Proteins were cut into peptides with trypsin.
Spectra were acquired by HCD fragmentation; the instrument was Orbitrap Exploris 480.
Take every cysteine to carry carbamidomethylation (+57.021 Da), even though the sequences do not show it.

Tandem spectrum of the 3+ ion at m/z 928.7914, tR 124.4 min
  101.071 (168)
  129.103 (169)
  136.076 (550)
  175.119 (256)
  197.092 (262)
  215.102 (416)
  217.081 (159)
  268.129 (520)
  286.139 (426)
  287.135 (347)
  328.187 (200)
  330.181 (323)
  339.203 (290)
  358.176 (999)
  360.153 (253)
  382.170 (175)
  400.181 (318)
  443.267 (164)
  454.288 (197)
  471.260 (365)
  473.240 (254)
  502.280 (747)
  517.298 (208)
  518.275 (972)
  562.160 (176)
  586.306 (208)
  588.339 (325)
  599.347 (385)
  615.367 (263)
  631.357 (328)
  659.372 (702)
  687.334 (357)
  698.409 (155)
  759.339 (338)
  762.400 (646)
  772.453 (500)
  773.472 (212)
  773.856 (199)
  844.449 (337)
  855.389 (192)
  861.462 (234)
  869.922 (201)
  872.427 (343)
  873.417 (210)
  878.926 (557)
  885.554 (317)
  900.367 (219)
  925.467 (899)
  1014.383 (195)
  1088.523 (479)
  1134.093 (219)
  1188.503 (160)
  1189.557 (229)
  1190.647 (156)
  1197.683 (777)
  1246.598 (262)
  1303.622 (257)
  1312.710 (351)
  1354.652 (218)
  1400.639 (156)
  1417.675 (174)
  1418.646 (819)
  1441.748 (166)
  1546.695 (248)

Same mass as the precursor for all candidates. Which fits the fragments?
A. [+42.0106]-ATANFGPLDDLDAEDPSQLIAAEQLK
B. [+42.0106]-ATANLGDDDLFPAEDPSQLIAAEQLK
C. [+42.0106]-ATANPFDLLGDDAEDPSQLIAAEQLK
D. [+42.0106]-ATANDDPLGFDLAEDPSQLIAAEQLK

Answer: C
Number of matched b and y ions: 13 for A, 13 for B, 15 for C and 13 for D.

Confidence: very strong
Peak labels: 101.071 = immonium Q, 129.103 = y1-H2O, 197.092 = b2-H2O, 215.102 = b2, 268.129 = b3-H2O, 286.139 = b3, 287.135 = int. TAN, 360.153 = int. PFD, 382.170 = b4-H2O, 400.181 = b4, 443.267 = y8^2, 473.240 = int. PFDL, 517.298 = y4, 588.339 = y5, 599.347 = y11^2, 659.372 = y6, 759.339 = b7, 772.453 = y7, 855.389 = b8-NH3, 872.427 = b8, 885.554 = y8, 1197.683 = y11, 1312.710 = y12, 1441.748 = y13